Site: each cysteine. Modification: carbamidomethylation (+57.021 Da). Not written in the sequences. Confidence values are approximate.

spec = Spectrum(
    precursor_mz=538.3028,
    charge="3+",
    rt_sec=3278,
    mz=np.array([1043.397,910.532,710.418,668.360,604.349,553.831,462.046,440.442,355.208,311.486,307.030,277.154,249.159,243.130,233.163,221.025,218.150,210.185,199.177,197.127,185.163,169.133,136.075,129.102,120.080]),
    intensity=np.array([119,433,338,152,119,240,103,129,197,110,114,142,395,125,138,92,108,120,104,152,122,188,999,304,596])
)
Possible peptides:
  YLETPVSLLIEHAK 99%
PTMs: none | Elemental formula: C75H121N17O22 | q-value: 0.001 | Measured neutral mass: 1611.887 Da | Order not shown by the fragments: Y1-L2, P5-V6, S7-L8, L9-E11, A13-K14
Assigned peaks:
218.15,y2
355.21,y3
710.42,y6
910.53,y8
553.83,y10^2+
604.35,y11^2+
277.15,b2
129.10,y1-18
249.16,a2
169.13,int. PV-28
197.13,int. PV
136.08,immonium Y

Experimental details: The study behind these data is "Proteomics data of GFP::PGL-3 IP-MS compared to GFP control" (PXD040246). Derived from Caenorhabditis elegans. The sample: material: embryos; treatment: heat stress (26 °C); extract: GFP-Trap immunoprecipitation. enzyme=trypsin. The instrument in this experiment was Orbitrap Exploris 480; ions were fragmented by HCD.